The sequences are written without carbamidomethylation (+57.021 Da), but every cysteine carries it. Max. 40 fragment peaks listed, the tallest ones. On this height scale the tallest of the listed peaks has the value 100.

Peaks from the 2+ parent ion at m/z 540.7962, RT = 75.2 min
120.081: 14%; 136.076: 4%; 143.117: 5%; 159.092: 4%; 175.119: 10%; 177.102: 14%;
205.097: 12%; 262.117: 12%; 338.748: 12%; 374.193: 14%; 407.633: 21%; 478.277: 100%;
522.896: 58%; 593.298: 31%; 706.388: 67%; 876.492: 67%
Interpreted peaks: 120.081 F immonium, 175.119 y(1), 177.102 a(2), 205.097 b(2), 262.117 b(3), 478.277 y(4), 593.298 y(5), 706.388 y(6), 876.492 y(8)
Leading candidate: GFGILDVGFR, 99%
Elemental formula: C51H77N13O13
Monoisotopic mass: 1079.5764 Da
Precursor error: +1.4 ppm
From protein: Photosystem II stability/assembly factor (CHLRE_06g273700v5, A0A2K3DNI1)
Position in protein: 329-338
Species: Chlamydomonas reinhardtii
Observed mass: 1079.578 Da
Residues the ladder does not order: G1-F2, V7-F9

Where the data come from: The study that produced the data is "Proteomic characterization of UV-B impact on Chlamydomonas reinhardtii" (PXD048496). The biological source of the sample is Chlamydomonas reinhardtii. Sample details: material: cells, membrane-enriched pellet; treatment: UV-B; time: 16 h; medium: High Salt Medium. The protease here was trypsin. MS/MS acquired on Q Exactive HF.